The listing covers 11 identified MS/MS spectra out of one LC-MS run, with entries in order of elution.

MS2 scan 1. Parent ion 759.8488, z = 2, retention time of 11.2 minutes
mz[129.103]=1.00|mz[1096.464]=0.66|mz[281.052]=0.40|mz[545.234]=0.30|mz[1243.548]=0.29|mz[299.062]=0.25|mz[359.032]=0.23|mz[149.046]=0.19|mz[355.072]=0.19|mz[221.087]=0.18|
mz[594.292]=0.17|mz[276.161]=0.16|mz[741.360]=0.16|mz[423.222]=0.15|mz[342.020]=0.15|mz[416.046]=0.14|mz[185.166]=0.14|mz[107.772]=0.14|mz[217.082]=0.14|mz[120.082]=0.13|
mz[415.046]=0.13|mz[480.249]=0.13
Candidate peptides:
* SEDGRPPQNDFKE, 90%
Bond coverage: 5 of 12
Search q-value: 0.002
Fragment ions: 423.222 -> y(3); 594.292 -> y(10)^2; 217.082 -> b(2); 545.234 -> b(5); 1096.464 -> b(10); 1243.548 -> b(11); 120.082 -> Imm-F

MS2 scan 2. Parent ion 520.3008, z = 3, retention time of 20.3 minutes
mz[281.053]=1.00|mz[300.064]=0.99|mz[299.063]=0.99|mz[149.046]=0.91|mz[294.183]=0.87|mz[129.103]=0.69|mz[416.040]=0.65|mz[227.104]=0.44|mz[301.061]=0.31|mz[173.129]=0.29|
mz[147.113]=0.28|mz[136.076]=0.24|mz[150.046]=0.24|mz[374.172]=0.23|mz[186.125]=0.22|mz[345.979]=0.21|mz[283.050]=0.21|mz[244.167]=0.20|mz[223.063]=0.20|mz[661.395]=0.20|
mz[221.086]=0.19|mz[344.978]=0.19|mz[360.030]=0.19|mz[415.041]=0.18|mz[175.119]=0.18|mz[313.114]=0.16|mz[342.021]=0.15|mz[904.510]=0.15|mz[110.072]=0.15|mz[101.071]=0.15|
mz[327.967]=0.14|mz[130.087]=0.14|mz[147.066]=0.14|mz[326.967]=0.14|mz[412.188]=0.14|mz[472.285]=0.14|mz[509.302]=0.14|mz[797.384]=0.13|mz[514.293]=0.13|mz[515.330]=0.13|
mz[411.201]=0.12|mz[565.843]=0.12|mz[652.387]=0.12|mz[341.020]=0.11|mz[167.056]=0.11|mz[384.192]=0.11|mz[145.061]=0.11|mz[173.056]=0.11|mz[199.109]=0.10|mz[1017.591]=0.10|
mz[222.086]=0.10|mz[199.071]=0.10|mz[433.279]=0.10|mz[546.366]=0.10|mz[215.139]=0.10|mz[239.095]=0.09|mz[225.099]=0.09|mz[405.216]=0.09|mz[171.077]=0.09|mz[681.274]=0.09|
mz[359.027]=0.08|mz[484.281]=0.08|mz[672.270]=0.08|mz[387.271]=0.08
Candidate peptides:
* QSNVLLDKDITGKK, 90%
Bond coverage: 7 of 13
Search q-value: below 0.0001
Fragment ions: 147.113 -> y(1); 433.279 -> y(4); 546.366 -> y(5); 661.395 -> y(6); 904.510 -> y(8); 1017.591 -> y(9); 509.302 -> y(9)^2; 565.843 -> y(10)^2; 129.103 -> y(1)-H2O; 130.087 -> y(1)-NH3; 199.071 -> b(2)-NH3; 313.114 -> b(3)-NH3; 411.201 -> b(4)-H2O; 412.188 -> b(4)-NH3; 101.071 -> a(1); 514.293 -> p-H2O^3

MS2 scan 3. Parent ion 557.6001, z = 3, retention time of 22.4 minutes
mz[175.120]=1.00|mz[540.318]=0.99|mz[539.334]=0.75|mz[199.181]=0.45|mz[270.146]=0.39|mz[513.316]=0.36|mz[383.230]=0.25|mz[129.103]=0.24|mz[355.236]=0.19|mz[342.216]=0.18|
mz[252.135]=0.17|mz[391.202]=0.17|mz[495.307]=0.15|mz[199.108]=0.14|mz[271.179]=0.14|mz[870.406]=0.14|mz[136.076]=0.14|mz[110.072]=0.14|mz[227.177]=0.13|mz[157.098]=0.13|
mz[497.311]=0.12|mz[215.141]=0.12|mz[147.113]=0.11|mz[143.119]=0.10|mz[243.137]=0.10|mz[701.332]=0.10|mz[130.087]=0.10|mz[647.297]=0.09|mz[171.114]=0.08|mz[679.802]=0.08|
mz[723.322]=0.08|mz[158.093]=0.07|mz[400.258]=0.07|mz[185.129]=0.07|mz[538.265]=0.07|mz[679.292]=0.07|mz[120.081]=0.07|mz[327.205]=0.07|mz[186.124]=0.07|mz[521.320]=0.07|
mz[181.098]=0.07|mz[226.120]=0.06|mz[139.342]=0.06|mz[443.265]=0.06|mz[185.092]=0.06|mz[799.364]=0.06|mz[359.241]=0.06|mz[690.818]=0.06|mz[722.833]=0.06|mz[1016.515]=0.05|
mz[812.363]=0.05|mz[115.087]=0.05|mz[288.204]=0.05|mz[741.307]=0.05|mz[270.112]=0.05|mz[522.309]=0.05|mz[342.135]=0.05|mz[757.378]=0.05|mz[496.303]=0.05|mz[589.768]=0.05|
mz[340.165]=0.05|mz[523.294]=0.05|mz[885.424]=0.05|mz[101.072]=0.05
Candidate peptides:
* LISPEDMQTHQPM[Oxidation]K, 90%
Bond coverage: 6 of 13
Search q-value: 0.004
Fragment ions: 147.113 -> y(1); 391.202 -> y(3); 757.378 -> y(6); 885.424 -> y(7); 679.292 -> y(11)^2; 227.177 -> b(2); 129.103 -> y(1)-H2O; 130.087 -> y(1)-NH3; 327.205 -> y(3)-CH4SO; 647.297 -> y(11)-CH4SO^2; 199.181 -> a(2); 101.072 -> Imm-Q; 110.072 -> Imm-H

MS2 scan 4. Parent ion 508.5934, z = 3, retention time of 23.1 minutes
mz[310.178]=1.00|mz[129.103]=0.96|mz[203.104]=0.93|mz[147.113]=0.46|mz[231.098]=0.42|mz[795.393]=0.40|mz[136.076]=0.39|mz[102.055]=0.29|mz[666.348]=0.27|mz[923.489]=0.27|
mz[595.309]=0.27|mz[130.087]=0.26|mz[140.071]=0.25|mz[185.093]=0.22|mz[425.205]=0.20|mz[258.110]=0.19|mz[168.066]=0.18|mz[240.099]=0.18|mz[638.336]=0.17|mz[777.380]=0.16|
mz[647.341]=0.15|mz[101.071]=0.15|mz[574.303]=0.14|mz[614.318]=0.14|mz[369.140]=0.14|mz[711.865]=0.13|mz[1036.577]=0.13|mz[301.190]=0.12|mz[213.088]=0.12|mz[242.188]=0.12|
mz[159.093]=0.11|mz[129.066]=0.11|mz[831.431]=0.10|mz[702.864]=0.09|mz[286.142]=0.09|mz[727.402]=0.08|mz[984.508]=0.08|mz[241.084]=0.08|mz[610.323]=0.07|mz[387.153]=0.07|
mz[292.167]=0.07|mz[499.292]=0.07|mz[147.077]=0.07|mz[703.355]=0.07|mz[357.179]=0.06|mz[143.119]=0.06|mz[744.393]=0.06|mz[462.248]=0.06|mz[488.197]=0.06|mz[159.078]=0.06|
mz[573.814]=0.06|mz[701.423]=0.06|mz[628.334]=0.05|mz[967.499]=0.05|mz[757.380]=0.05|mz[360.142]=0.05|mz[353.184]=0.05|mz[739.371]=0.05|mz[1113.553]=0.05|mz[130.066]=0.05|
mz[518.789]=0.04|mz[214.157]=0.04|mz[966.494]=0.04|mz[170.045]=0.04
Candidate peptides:
* TEEQLKEAGIDYK, 99%
Bond coverage: 11 of 12
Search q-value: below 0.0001
Fragment ions: 147.113 -> y(1); 310.178 -> y(2); 425.205 -> y(3); 595.309 -> y(5); 666.348 -> y(6); 795.393 -> y(7); 923.489 -> y(8); 462.248 -> y(8)^2; 1036.577 -> y(9); 518.789 -> y(9)^2; 647.341 -> y(11)^2; 711.865 -> y(12)^2; 231.098 -> b(2); 360.142 -> b(3); 488.197 -> b(4); 129.103 -> y(1)-H2O; 130.087 -> y(1)-NH3; 292.167 -> y(2)-H2O; 147.077 -> y(2)-NH3^2; 777.380 -> y(7)-H2O; 573.814 -> y(10)-H2O^2; 574.303 -> y(10)-NH3^2; 638.336 -> y(11)-H2O^2; 702.864 -> y(12)-H2O^2; 703.355 -> y(12)-NH3^2; 213.088 -> b(2)-H2O; 203.104 -> a(2); 129.066 -> int(AG); 240.099 -> int(EQ-H2O); 242.188 -> int(LK); 258.110 -> int(EQ); 286.142 -> int(GID); 357.179 -> int(AGID); 369.140 -> int(EEQ-H2O); 387.153 -> int(EEQ); 499.292 -> int(EQLK); 101.071 -> Imm-Q; 102.055 -> Imm-E; 136.076 -> Imm-Y

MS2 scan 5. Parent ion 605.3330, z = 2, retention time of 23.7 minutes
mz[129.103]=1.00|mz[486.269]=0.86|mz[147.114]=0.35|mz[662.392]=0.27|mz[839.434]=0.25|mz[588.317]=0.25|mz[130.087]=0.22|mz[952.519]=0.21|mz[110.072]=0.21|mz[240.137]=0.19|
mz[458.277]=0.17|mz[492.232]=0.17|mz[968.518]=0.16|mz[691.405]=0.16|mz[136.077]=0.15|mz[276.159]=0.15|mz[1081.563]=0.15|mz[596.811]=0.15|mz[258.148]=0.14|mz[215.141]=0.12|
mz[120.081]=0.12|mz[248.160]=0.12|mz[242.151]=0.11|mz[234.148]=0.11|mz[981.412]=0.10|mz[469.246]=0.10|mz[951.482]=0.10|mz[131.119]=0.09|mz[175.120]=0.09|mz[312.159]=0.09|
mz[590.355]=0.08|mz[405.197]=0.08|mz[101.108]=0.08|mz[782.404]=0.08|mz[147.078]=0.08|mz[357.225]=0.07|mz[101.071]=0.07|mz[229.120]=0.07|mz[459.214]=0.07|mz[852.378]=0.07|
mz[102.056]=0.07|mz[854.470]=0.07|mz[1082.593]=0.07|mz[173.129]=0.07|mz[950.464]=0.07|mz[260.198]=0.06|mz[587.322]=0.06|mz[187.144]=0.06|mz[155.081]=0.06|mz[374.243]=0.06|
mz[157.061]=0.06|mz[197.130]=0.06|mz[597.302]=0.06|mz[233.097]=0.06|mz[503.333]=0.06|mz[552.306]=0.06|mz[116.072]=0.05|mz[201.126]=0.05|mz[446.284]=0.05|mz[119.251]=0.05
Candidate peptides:
* KELGSSSFNLK, 99%
Bond coverage: 7 of 10
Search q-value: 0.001
Fragment ions: 147.114 -> y(1); 260.198 -> y(2); 374.243 -> y(3); 782.404 -> y(7); 839.434 -> y(8); 952.519 -> y(9); 1081.563 -> y(10); 258.148 -> b(2); 950.464 -> b(9); 129.103 -> y(1)-H2O; 130.087 -> y(1)-NH3; 240.137 -> b(2)-H2O; 101.108 -> a(1); 596.811 -> p-NH3^2; 102.056 -> Imm-E; 120.081 -> Imm-F

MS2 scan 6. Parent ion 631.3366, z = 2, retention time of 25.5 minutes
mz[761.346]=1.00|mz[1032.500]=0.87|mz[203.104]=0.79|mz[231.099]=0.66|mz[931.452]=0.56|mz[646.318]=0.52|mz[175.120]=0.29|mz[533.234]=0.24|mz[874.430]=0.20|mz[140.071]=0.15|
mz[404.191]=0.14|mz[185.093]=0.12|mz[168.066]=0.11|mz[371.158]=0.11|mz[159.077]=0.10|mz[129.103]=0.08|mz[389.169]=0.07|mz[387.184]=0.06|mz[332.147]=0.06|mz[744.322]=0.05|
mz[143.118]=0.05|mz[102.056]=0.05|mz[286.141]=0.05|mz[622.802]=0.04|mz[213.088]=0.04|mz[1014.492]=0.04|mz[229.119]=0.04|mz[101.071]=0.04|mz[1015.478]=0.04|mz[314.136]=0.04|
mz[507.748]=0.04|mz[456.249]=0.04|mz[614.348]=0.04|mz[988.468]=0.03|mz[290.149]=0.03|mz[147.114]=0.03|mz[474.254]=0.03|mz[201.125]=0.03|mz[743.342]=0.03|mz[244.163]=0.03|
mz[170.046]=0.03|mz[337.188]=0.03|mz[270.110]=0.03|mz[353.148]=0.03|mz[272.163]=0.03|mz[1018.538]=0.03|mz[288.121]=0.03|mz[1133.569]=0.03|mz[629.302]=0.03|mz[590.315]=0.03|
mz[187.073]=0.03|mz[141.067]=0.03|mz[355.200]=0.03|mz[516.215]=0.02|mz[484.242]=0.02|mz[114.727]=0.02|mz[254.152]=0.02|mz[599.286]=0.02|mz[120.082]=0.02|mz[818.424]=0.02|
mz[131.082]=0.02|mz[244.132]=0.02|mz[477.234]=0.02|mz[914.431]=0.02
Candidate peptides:
* KDSIDIIDNTK, 90%
Bond coverage: 7 of 10
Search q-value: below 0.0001
Fragment ions: 147.114 -> y(1); 477.234 -> y(4); 590.315 -> y(5); 818.424 -> y(7); 1018.538 -> y(9); 1133.569 -> y(10); 244.132 -> b(2); 1014.492 -> b(9); 129.103 -> y(1)-H2O; 314.136 -> b(3)-NH3

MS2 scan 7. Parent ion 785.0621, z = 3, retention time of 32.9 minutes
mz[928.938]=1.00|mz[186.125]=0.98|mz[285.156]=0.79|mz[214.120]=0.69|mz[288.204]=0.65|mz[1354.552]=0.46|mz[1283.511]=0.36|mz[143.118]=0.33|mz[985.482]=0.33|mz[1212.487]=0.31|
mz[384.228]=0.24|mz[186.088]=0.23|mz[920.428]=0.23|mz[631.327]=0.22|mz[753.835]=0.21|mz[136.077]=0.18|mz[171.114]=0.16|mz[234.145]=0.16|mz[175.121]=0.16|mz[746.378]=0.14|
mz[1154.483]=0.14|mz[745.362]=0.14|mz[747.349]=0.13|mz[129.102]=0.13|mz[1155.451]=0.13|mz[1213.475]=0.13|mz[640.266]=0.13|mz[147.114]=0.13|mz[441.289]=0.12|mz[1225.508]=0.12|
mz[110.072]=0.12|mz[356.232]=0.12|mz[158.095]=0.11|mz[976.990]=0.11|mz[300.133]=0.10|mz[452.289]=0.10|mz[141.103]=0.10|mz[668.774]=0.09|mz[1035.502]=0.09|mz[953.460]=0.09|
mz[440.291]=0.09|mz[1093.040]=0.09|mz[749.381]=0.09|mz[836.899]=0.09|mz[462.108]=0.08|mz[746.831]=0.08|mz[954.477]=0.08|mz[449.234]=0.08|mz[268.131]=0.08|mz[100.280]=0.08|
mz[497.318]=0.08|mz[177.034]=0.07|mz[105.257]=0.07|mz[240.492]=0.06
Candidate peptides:
* GINVLPSYRDETASTTQATNSK, 90%
Bond coverage: 9 of 21
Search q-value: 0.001
Fragment ions: 147.114 -> y(1); 234.145 -> y(2); 449.234 -> y(4); 749.381 -> y(7); 836.899 -> y(15)^2; 928.938 -> y(17)^2; 985.482 -> y(18)^2; 171.114 -> b(2); 285.156 -> b(3); 384.228 -> b(4); 129.102 -> y(1)-H2O; 920.428 -> y(9)-NH3; 268.131 -> b(3)-NH3; 143.118 -> a(2); 356.232 -> a(4); 440.291 -> int(INVL); 136.077 -> Imm-Y

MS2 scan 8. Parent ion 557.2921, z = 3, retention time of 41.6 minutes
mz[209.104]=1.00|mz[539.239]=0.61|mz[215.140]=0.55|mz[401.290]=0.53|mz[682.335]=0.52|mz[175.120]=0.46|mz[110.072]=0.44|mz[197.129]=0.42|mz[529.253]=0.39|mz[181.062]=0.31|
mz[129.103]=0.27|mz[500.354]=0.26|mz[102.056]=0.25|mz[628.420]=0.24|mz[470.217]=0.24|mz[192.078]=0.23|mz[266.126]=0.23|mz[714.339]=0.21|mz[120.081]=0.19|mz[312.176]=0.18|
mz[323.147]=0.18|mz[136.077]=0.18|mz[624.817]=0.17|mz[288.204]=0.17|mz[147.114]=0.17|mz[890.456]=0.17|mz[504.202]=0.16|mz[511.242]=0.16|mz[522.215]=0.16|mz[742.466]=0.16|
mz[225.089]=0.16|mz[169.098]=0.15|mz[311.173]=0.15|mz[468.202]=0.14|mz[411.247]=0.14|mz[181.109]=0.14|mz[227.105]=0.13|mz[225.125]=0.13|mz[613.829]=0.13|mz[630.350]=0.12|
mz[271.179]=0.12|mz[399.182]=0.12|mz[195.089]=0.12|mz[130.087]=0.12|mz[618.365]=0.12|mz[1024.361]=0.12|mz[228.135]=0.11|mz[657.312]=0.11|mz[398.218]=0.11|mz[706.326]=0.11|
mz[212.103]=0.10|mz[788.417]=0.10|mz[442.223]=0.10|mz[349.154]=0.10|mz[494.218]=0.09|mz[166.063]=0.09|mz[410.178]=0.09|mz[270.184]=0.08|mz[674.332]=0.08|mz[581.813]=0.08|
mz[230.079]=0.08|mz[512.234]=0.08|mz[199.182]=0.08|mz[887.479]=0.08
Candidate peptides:
* INDTPELVNLYHNK, 90%
Bond coverage: 6 of 13
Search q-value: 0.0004
Fragment ions: 147.114 -> y(1); 398.218 -> y(3); 788.417 -> y(6); 887.479 -> y(7); 613.829 -> y(10)^2; 228.135 -> b(2); 129.103 -> y(1)-H2O; 130.087 -> y(1)-NH3; 102.056 -> Imm-E; 110.072 -> Imm-H; 136.077 -> Imm-Y

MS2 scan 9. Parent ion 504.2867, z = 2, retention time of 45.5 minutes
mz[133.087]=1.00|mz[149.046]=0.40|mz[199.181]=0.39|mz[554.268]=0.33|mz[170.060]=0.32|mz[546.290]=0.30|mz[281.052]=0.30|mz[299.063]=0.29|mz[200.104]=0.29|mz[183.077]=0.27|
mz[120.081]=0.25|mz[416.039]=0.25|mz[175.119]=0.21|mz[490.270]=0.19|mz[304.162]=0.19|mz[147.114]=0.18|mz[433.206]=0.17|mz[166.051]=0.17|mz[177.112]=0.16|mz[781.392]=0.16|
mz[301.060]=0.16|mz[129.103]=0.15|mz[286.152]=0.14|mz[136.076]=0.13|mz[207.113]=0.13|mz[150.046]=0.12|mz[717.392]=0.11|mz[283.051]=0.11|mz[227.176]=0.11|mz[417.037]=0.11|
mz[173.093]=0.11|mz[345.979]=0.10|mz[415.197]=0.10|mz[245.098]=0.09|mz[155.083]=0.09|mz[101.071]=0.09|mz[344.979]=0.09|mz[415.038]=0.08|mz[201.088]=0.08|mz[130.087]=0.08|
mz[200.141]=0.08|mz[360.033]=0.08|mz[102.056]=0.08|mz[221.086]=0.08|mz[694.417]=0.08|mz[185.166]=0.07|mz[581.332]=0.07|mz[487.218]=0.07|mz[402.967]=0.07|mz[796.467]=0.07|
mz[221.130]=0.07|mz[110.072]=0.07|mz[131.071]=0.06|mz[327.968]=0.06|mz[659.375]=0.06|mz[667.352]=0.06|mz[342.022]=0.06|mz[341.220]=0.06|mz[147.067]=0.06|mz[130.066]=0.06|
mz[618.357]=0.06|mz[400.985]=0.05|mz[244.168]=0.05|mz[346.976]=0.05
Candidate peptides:
* LLNLPM[Oxidation]YK, 99%
Bond coverage: 4 of 7
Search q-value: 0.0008
Fragment ions: 147.114 -> y(1); 554.268 -> y(4); 667.352 -> y(5); 781.392 -> y(6); 227.176 -> b(2); 341.220 -> b(3); 129.103 -> y(1)-H2O; 130.087 -> y(1)-NH3; 490.270 -> y(4)-CH4SO; 717.392 -> y(6)-CH4SO; 199.181 -> a(2); 136.076 -> Imm-Y

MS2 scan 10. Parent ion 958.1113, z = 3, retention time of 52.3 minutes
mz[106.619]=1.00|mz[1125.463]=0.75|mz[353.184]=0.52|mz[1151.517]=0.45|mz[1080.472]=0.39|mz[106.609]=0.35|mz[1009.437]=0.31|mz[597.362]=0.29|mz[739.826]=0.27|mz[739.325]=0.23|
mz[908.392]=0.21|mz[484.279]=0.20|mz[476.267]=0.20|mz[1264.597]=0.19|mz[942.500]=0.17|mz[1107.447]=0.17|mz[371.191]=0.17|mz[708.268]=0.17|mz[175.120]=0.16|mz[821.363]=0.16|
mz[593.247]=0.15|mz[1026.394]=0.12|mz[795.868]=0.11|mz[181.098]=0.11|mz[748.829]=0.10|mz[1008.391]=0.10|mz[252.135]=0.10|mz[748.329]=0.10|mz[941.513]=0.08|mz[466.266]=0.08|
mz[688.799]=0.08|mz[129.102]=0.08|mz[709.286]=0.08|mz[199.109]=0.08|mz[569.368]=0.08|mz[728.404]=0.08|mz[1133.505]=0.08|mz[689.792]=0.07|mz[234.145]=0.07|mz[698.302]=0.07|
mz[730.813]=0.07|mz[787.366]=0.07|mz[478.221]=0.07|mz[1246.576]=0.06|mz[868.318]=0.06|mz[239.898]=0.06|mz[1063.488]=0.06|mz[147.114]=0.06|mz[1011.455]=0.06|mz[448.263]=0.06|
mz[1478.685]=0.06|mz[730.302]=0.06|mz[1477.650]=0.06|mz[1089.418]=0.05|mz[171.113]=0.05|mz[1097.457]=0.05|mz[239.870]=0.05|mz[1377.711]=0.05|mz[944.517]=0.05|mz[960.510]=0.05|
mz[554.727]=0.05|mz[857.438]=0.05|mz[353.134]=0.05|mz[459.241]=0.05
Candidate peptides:
* SQDGGHGNDGTVPTATLIAATSLDDDESK, 99%
Bond coverage: 15 of 28
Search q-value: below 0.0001
Fragment ions: 147.114 -> y(1); 234.145 -> y(2); 478.221 -> y(4); 593.247 -> y(5); 708.268 -> y(6); 821.363 -> y(7); 908.392 -> y(8); 1009.437 -> y(9); 1080.472 -> y(10); 1151.517 -> y(11); 1264.597 -> y(12); 868.318 -> b(9); 1026.394 -> b(11); 1125.463 -> b(12); 748.329 -> b(16)^2; 129.102 -> y(1)-H2O; 1133.505 -> y(11)-H2O; 1246.576 -> y(12)-H2O; 1008.391 -> b(11)-H2O; 1107.447 -> b(12)-H2O; 554.727 -> b(12)-NH3^2; 688.799 -> b(15)-H2O^2; 1477.650 -> b(16)-H2O; 739.325 -> b(16)-H2O^2; 739.826 -> b(16)-NH3^2; 795.868 -> b(17)-H2O^2; 171.113 -> int(PT-CO); 181.098 -> int(PT-H2O); 199.109 -> int(PT); 484.279 -> int(PTATL); 597.362 -> int(PTATLI); 748.829 -> b(16)^2 M+1

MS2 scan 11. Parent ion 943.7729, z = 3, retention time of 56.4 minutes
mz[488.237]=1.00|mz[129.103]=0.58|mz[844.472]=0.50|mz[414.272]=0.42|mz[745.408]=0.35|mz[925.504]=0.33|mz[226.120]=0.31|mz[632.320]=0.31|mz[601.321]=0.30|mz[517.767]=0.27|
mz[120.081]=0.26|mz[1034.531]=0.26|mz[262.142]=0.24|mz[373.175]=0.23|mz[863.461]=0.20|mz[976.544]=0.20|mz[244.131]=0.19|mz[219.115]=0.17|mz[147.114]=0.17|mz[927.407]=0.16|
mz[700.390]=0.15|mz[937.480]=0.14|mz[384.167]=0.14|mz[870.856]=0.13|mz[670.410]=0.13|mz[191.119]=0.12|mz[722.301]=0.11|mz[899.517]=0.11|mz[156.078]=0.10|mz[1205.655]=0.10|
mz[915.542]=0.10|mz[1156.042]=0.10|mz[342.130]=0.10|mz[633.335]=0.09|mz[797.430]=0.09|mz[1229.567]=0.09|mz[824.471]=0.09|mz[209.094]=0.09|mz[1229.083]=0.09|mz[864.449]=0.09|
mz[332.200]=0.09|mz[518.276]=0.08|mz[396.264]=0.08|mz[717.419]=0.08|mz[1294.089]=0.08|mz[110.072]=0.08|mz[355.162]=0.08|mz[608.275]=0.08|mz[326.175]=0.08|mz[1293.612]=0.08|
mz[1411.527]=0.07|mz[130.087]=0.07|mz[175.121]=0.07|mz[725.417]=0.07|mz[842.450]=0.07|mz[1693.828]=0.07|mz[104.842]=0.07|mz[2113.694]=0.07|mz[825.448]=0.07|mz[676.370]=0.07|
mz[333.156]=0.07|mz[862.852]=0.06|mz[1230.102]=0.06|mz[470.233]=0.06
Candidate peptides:
* DKEFSDDLDDDDSKDIIYVLPEDK, 90%
Bond coverage: 11 of 23
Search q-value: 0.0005
Fragment ions: 147.114 -> y(1); 262.142 -> y(2); 488.237 -> y(4); 601.321 -> y(5); 700.390 -> y(6); 863.461 -> y(7); 976.544 -> y(8); 1229.083 -> y(21)^2; 1293.612 -> y(22)^2; 244.131 -> b(2); 373.175 -> b(3); 722.301 -> b(6); 870.856 -> b(15)^2; 129.103 -> y(1)-H2O; 130.087 -> y(1)-NH3; 470.233 -> y(4)-H2O; 226.120 -> b(2)-H2O; 355.162 -> b(3)-H2O; 342.130 -> int(PED); 120.081 -> Imm-F

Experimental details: The specimen is from Saccharomyces cerevisiae. The digest was prepared with trypsin. Ions fragmented via HCD.